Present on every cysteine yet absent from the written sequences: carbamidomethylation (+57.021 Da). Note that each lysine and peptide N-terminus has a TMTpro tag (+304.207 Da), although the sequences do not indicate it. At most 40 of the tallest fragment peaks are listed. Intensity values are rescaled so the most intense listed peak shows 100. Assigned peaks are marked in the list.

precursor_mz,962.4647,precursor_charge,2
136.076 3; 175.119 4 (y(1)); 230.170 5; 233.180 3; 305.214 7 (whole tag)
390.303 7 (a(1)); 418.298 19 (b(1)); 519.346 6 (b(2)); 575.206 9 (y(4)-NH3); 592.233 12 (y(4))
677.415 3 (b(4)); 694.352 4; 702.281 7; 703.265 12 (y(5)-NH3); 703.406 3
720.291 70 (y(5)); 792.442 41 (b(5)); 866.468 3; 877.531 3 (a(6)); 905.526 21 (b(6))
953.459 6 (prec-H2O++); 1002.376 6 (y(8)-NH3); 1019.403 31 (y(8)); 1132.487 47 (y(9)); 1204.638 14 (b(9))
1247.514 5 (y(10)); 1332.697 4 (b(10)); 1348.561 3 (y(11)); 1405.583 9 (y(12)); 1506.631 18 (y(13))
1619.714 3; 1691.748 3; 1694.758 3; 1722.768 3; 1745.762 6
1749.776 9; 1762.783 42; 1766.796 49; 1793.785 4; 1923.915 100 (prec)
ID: LTGTDIPSDQPCCR, probability 0.99
Modifications: only the fixed ones; Formula: C72[13C]7H131N21[15N]2O28S2; Monoisotopic mass: 1922.9151 Da; Matched intensity: 75%; Bond coverage: 9 of 13; Protein's organism: Rattus norvegicus

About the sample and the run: Sample species: Rattus norvegicus. The sample: material: hippocampus; time: aged (70 weeks old at start); tmt mix: ethanol gavage and water gavage rats; fraction: 19. Digestion protease: trypsin. For these measurements the instrument was Q Exactive HF.